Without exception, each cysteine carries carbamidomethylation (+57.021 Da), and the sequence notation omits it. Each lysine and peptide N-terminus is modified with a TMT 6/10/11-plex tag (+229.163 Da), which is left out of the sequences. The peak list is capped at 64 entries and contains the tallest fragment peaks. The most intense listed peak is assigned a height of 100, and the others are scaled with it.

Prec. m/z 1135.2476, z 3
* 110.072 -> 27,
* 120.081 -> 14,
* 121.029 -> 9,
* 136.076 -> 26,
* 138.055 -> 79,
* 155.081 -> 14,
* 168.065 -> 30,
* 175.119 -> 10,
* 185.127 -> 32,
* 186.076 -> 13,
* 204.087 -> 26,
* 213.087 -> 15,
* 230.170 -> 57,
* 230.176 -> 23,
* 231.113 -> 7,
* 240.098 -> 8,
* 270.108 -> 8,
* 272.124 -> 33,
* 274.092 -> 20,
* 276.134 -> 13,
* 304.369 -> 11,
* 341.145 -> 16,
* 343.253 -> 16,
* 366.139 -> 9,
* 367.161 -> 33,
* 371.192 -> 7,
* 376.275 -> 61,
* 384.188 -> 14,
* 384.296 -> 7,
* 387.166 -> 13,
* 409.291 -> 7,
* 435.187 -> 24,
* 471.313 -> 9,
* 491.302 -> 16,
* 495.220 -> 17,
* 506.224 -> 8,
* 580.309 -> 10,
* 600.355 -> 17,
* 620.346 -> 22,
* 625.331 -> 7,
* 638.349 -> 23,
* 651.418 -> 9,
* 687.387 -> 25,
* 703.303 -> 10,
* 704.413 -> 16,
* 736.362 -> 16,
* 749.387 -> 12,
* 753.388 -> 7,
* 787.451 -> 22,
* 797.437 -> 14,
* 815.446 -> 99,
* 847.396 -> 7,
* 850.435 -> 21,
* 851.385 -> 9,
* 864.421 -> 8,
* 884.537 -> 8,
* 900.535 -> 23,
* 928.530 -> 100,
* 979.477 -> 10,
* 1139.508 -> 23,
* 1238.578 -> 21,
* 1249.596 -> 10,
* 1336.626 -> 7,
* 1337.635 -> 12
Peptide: LQESQLPGPDQLQQFQVVCETEEDK
Match probability: 99%
Other contenders: none in contention
Precursor mass error: +5.6 ppm; Bonds covered: 15 of 24; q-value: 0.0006; Neutral mass: 3402.721 Da
Annotation: 120.08 (imm(F)) | 230.17 (whole tag) | 270.11 (int. GPD) | 341.15 (int. PDQ) | 343.25 (b1) | 367.16 (int. PGPD) | 376.28 (y1) | 471.31 (b2) | 491.30 (y2) | 495.22 (int. PGPDQ) | 600.36 (b3) | 620.35 (y3) | 687.39 (b4) | 749.39 (y4) | 787.45 (a5) | 797.44 (b5-H2O) | 815.45 (b5) | 850.44 (y5) | 900.54 (a6) | 928.53 (b6) | 979.48 (y6) | 1139.51 (y7) | 1238.58 (y8) | 1337.64 (y9)

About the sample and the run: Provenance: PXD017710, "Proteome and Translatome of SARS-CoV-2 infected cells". Species sampled: Homo sapiens. Sample details: run type: fraction series; material: cells; fraction: 3. Enzyme: trypsin. How were the spectra acquired? On Q Exactive HF, using HCD.